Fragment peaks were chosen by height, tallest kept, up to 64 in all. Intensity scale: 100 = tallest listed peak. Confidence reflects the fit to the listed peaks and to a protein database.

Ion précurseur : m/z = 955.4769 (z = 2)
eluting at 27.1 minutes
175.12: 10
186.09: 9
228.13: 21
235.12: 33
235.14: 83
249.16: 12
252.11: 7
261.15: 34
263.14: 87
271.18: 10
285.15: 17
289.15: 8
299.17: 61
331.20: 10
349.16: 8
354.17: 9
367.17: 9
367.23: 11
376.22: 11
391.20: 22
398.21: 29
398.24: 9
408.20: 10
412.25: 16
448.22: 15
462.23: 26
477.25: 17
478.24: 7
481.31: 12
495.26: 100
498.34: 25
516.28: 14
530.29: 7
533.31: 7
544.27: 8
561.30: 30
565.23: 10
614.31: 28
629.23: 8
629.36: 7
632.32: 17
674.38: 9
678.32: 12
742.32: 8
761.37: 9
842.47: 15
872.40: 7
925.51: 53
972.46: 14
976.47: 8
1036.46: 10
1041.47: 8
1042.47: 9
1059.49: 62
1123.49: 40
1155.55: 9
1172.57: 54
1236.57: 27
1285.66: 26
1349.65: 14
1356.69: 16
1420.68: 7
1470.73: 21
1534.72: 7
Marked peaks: {"y2+ +NK": 261.15, "y3+ +H": 398.21, "y4+ +P": 495.26, "y5+ +H": 632.32, "y6+ +E": 761.37, "y8+ +M(ox)Q": 1036.46, "y9+ +S": 1123.49, "y10+ +L": 1236.57, "y11+ +L": 1349.65, "y12+ +A": 1420.68, "y13+ +N": 1534.72, "b2+ +VY": 263.14, "b3+ +I": 376.22, "b5+ +NA": 561.30, "b6+ +L": 674.38, "y4-H2O+": 477.25, "y4-NH3+": 478.24, "y7-NH3+": 872.40, "y8-CH4SO+": 972.46, "y9-CH4SO+": 1059.49, "y10-CH4SO+": 1172.57, "y11-CH4SO+": 1285.66, "y12-CH4SO+": 1356.69, "y13-CH4SO+": 1470.73, "b5-NH3+": 544.27, "a2+": 235.14, "a5+": 533.31, "internal NA": 186.09, "internal IN": 228.13, "internal HP": 235.12, "internal HN": 252.11, "internal INA": 299.17, "internal PHN": 349.16, "internal YIN": 391.20, "internal INAL": 412.25, "internal YINA": 462.23}
Suggested sequence: VYINALLSM(ox)QEHPHNK
Confidence: firm, 99%
Modified residues: oxidation on M9 | Chemical formula: C84H132N24O25S | Error: -6.5 ppm | Explained intensity: 73% | Backbone bonds with an ion: 12 of 15 | Organism: Flavobacterium johnsoniae | Observed mass: 1908.939 Da

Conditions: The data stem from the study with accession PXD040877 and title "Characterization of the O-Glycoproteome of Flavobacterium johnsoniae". The biological source of the sample is Flavobacterium johnsoniae UW101. Proteins were subjected to digestion with trypsin. Data acquired on Orbitrap Fusion Lumos.